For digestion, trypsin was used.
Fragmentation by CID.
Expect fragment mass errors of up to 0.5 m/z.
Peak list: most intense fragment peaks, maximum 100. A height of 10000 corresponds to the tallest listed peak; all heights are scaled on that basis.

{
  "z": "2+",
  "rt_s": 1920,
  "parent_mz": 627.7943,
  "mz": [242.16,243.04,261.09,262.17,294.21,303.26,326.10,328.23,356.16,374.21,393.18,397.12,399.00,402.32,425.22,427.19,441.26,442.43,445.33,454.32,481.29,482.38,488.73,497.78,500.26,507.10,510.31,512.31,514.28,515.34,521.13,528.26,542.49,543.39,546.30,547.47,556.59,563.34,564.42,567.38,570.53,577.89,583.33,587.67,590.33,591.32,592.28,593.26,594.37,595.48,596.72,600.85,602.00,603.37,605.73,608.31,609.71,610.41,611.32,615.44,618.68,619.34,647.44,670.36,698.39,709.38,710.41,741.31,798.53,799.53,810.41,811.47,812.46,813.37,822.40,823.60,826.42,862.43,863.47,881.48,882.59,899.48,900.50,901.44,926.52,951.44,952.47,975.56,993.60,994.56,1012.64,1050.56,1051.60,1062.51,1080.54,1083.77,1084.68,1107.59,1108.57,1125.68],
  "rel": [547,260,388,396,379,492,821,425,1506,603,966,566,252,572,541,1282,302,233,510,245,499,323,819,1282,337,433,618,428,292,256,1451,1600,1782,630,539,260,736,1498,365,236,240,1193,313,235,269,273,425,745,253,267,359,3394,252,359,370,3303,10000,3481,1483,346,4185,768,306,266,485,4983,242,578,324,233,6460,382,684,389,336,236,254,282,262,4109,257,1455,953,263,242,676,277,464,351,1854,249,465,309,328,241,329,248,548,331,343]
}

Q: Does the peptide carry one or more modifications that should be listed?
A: Modifications to report: none.

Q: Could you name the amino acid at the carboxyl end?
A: Arginine, symbol R.

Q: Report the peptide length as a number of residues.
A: 11 amino acid residues.

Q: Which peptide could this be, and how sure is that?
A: EMLATTSQMSR - confident, 99%

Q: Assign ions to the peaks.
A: 262.17 = y2 +SR; 393.18 = y3 +M; 521.13 = y4 +Q; 608.31 = y5 +S; 709.38 = y6 +T; 810.41 = y7 +T; 881.48 = y8 +A; 994.56 = y9 +L; 497.78 = y9 2+; 563.34 = y10 2+ +M; 261.09 = b2 +EM; 374.21 = b3 +L; 445.33 = b4 +A; 546.30 = b5 +T; 862.43 = b8 +TSQ; 1080.54 = b10 +MS; 590.33 = y5-H2O; 591.32 = y5-NH3; 488.73 = y9-H2O 2+; 1107.59 = y10-H2O; 356.16 = b3-H2O; 427.19 = b4-H2O; 528.26 = b5-H2O; 1062.51 = b10-H2O; 618.68 = precursor-H2O 2+; 547.47 = b5 isotope; 710.41 = y6 isotope; 811.47 = y7 isotope; 882.59 = y8 isotope

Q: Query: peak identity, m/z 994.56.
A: At m/z 994.56 the ion is y9, which denotes the last 9 residues (LATTSQMSR), charge 1+.

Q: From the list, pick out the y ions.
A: y2, y3, y4, y5, y6, y7, y8, y9 and y10.

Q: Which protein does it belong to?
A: beta-N-acetylhexosaminidase (SAMN02745229_02463, A0A1M5ZN72, Butyrivibrio fibrisolvens), residues 180 to 190.